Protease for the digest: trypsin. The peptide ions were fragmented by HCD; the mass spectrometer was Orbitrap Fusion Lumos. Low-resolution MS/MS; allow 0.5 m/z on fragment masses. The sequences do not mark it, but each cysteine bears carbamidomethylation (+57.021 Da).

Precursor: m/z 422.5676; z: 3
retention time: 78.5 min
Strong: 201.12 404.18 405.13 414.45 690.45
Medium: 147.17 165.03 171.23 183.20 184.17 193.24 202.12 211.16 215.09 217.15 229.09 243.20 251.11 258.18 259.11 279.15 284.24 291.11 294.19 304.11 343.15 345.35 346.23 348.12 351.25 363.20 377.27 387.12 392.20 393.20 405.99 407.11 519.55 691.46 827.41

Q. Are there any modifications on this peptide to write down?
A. Nope.

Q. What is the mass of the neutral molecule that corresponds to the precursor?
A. Computed: 1264.681 Da. Method: (m/z − 1.00728) × 3.

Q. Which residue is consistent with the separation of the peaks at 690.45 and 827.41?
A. The interval measures 136.96 and matches histidine (H), residue mass 137.06.

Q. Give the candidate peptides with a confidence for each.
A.
#1 DLPIHPGEIFK, 98%

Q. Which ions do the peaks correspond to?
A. 147.17 [y1], 201.12 [a2], 211.16 [b2-H2O], 229.09 [b2], 294.19 [y2], 414.45 [y7++], 519.55 [y9++], 690.45 [y6], 691.46 [y6 M+1], 827.41 [y7]

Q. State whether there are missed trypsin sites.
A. Zero missed sites.